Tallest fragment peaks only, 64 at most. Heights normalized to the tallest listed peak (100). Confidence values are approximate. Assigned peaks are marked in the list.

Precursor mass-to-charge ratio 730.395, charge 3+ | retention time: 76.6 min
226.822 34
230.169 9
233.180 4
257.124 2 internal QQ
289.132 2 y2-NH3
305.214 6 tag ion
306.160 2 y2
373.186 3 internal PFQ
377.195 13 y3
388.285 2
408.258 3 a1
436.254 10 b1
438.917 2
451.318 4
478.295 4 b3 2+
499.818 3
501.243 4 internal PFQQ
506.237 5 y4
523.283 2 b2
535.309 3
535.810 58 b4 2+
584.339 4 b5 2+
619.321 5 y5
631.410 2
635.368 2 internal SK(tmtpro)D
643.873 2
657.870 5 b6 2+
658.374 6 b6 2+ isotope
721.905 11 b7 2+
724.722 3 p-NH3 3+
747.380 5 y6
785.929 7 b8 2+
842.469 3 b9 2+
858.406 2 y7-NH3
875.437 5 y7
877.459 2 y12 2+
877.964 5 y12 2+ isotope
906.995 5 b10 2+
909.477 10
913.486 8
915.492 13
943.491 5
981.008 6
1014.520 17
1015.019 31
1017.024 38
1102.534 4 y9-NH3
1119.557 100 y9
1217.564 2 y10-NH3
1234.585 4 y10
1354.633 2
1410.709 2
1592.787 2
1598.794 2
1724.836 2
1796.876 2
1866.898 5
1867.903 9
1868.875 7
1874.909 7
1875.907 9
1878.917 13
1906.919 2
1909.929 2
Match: (tmtpro)-MSK(tmtpro)DPFQQLEAMR (99%)
Chemical formula: C83[13C]14H159N21[15N]4O27S2; Intensity explained: 54%; Bonds covered: 11 of 12; Source protein: Adventurous gliding motility protein U (agmU, Q6MMZ1); Organism: Bdellovibrio bacteriovorus; Precursor neutral mass: 2188.163 Da

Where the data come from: The origin of the sample is Bdellovibrio bacteriovorus HD100. Conditions of this sample: strain: HD100 and K-12 MG1655; material: cell pellet; genotype: wild type; medium: Ca/HEPES buffer. Peptides were generated by digestion with trypsin. Mass spectrometer: Orbitrap Fusion Lumos.